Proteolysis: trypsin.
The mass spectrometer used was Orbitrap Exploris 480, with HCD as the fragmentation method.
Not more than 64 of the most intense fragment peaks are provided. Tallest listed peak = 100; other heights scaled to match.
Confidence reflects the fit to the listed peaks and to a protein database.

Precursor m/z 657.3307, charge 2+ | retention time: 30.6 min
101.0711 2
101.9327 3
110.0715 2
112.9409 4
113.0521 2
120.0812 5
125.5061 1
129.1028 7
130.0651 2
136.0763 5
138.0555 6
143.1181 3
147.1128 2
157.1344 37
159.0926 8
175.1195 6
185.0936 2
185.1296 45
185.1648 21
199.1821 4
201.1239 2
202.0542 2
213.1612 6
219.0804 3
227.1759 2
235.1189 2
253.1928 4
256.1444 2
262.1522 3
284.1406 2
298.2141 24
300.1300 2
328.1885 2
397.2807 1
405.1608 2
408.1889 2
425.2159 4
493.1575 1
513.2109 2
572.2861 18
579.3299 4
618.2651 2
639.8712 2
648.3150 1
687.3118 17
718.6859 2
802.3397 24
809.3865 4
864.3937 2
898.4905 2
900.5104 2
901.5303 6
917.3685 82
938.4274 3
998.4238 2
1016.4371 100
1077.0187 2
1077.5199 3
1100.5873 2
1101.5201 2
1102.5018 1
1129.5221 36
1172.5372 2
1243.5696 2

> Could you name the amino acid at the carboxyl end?
Arginine (R)

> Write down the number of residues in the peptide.
Number of residues: 11.

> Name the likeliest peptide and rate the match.
* ALIVDDDFYSR (confidence 0.90)

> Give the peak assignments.
120.0812 (immonium F), 136.0763 (immonium Y), 157.1344 (a2), 175.1195 (y1), 185.1296 (b2), 185.1648 (int. IV-CO), 199.1821 (int. LI-CO), 213.1612 (int. IV), 227.1759 (int. LI), 262.1522 (y2), 298.2141 (b3), 328.1885 (int. IVD), 397.2807 (b4), 408.1889 (y3-NH3), 425.2159 (y3), 493.1575 (int. DDDF), 572.2861 (y4), 648.3150 (parent-H2O++), 687.3118 (y5), 802.3397 (y6), 917.3685 (y7), 998.4238 (y8-H2O), 1016.4371 (y8), 1129.5221 (y9)

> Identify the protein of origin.
Response regulator (C3Y92_01895, A0A4P6HJS3, Solidesulfovibrio carbinolicus), residues 3 to 13.